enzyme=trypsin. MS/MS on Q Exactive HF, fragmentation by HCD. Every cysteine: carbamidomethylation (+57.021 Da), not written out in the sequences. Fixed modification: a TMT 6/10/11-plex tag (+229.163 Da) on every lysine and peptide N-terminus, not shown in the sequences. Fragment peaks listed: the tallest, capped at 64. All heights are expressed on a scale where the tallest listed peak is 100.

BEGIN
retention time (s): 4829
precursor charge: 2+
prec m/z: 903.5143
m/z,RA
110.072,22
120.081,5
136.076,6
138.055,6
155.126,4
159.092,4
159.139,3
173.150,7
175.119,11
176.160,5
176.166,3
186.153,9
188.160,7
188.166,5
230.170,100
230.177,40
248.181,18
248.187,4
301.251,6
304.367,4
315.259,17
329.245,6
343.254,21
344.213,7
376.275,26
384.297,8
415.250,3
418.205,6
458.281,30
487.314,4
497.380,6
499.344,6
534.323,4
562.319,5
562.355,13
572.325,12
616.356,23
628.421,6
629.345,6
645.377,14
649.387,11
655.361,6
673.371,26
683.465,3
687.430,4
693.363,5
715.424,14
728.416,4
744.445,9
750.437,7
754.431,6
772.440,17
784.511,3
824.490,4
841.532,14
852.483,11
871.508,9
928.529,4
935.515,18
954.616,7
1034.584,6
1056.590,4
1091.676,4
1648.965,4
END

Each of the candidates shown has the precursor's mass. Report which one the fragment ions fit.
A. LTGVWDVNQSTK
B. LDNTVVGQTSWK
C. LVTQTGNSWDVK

Final answer: B, LDNTVVGQTSWK. Matching b and y ions: 2 for A, 14 for B and 2 for C.

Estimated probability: 99%
Fragment ions: 230.170 is intact tag, 458.281 is b2, 673.371 is b4, 376.275 is y1, 343.254 is b1, 935.515 is y6, 772.440 is b5, 315.259 is a1, 645.377 is a4, 562.355 is y2, 572.325 is b3, 649.387 is y3, 871.508 is b6, 744.445 is a5, 750.437 is y4, 1034.584 is y7, 754.431 is b5-18, 655.361 is b4-18, 1056.590 is b8, 159.092 is immonium W, 928.529 is b7